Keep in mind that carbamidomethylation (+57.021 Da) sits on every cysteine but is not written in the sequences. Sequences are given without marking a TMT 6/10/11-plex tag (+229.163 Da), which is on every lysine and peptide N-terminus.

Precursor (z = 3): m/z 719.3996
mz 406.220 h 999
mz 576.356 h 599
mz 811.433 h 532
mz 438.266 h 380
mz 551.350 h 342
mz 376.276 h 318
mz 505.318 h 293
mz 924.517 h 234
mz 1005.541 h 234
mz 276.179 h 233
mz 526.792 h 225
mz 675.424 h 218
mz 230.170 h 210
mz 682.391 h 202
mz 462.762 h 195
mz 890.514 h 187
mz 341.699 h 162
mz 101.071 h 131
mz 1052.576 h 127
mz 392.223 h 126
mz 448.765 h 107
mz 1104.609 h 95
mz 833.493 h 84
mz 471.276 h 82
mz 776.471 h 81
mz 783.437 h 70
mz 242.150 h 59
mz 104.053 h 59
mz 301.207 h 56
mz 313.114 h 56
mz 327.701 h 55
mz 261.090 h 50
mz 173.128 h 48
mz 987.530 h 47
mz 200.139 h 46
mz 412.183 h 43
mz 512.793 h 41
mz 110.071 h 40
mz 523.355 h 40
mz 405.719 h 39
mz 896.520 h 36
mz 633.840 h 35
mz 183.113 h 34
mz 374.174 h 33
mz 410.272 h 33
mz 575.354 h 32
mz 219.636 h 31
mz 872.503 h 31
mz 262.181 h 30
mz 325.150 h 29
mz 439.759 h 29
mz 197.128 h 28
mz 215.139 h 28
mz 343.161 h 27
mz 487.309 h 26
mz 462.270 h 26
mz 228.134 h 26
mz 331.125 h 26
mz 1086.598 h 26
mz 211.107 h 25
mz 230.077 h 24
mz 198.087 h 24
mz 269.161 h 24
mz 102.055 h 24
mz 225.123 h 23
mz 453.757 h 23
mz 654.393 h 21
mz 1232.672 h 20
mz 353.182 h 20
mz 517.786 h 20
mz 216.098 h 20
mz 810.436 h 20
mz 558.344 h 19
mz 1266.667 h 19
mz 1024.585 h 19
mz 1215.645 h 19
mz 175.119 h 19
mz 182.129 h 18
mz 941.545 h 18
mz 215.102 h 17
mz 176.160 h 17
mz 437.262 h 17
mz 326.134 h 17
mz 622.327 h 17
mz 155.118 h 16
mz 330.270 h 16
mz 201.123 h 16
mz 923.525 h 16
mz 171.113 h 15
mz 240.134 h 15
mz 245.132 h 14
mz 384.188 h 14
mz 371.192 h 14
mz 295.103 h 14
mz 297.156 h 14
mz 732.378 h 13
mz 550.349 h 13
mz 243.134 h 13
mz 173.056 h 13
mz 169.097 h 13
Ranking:
* AHLMEIQVNGGTVAEK with an M+1 precursor, probability 0.90
Modified residues: only the fixed ones; Formula: C88[13C]8H161N23[15N]2O28S; Intensity explained: 81%; Bond coverage: 14 of 15; Order not shown by the fragments: V8-N9
Peak labels: imm(Q) 101.07, imm(E) 102.06, imm(M) 104.05, imm(H) 110.07, internal VA 171.11, internal TV-CO 173.13, internal TV-H2O 183.11, internal GGT-H2O 198.09, internal QV-CO 200.14, internal TV 201.12, internal EI-CO 215.14, internal GGT 216.10, b(2)^2 219.64, internal EI-H2O 225.12, internal QV 228.13, whole tag 230.17, internal IQ 242.15, internal EI 243.13, internal LM 245.13, internal ME 261.09, b(3)^2 276.18, b(1) 301.21, b(4)^2 341.70, internal EIQ-H2O 353.18, internal EIQ 371.19, internal LME 374.17, y(1) 376.28, b(5)^2 406.22, a(2) 410.27, b(2) 438.27, b(6)-H2O^2 453.76, b(6)^2 462.76, y(2)-H2O 487.31, y(2) 505.32, b(7)-H2O^2 517.79, a(3) 523.36, b(7)^2 526.79, b(3) 551.35, y(3)-H2O 558.34, y(3) 576.36, a(4) 654.39, y(4) 675.42, b(4) 682.39, b(12)-NH3^2 732.38, y(5) 776.47, a(5) 783.44, b(5) 811.43, y(6) 833.49, y(7)-H2O 872.50, y(7) 890.51, a(6) 896.52, b(6) 924.52, y(8)-NH3 987.53, a(7) 1024.59, b(7) 1052.58, y(9)-NH3 1086.60

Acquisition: Material from Rattus norvegicus was analysed. Recorded for this sample: strain: INS-1E; material: cell lysate; medium: Krebs-Ringer bicarbonate HEPES buffer; extract: TiO2 phosphopeptide-enriched; multiplexed conditions: high glucose 16.7 mM and low glucose 2.5 mM at 5, 30 and 60 min. Digestion enzyme: trypsin. The instrument used was LTQ Orbitrap Elite.